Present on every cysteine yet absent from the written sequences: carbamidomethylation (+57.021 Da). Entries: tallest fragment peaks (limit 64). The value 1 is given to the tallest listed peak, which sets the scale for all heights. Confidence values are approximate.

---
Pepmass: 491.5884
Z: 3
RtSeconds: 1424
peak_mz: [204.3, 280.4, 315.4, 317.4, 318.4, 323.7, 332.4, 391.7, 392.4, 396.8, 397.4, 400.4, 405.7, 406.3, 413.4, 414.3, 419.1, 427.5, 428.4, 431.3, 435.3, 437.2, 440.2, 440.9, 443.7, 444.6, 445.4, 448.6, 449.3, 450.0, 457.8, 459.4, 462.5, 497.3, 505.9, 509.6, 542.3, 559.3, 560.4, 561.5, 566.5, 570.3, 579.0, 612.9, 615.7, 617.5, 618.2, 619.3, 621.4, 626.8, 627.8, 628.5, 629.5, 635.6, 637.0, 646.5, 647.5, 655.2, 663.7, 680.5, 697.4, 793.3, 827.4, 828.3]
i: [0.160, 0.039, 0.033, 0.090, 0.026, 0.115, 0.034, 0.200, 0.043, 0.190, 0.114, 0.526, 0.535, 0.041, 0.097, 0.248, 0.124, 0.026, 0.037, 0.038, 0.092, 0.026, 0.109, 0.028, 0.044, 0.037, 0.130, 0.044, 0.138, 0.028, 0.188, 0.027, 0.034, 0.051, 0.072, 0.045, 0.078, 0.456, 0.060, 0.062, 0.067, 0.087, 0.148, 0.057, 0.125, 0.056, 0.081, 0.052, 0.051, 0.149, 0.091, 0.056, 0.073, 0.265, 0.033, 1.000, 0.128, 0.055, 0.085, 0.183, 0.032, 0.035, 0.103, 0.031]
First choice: SLHLDNFSNQIGK
Chance of being right: 0.99
Modified residues: none
Monoisotopic mass: 1471.7419 Da
Share of listed intensity explained: 55%
Residues whose order the peaks leave open: S1-L2, H3-D5, G12-K13
Fragment matches: 204.3 = y2 | 317.4 = y3 | 445.4 = y4 | 559.3 = y5 | 646.5 = y6 | 323.7 = y6^2 | 397.4 = y7^2 | 637.0 = y11^2 | 566.5 = b5 | 680.5 = b6 | 827.4 = b7 | 414.3 = b7^2 | 457.8 = b8^2 | 579.0 = b10^2 | 635.6 = b11^2 | 629.5 = y6-NH3 | 405.7 = b7-H2O^2 or b7-NH3^2 | 560.4 = y5 isotope | 647.5 = y6 isotope | 828.3 = b7 isotope

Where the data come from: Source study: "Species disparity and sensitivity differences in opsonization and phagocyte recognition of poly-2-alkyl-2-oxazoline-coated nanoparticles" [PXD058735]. Proteins were proteolysed with trypsin. Fragmentation was carried out by CID, with LTQ Orbitrap as the instrument. Fragments were measured at unit resolution, so match them within 0.5 m/z.